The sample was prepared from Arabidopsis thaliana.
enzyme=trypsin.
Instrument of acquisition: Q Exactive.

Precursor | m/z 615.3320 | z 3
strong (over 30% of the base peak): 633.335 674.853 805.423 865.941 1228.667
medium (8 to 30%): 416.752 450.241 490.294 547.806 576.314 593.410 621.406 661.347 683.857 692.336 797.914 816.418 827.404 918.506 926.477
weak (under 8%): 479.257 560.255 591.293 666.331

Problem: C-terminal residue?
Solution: Residue: lysine (K).

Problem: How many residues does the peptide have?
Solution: A total of 16 residues.

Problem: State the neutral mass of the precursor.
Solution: 1842.974 Da, i.e. (m/z − 1.00728) × 3.

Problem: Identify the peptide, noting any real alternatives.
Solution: IVDC(cam)KPNVILTC(cam)NAVK
P(correct): 99%
Other candidates: none close

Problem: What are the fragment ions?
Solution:
591.29 y5
692.34 y6
805.42 y7
816.42 y14(2+)
827.40 b7
865.94 y15(2+)
918.51 y8
926.48 b8
1228.67 y11

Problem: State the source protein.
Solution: Acetyl-coenzyme A synthetase, chloroplastic/glyoxysomal (ACS, B9DGD6), residues 265 to 280 (not unique: other genes encoding it, 3).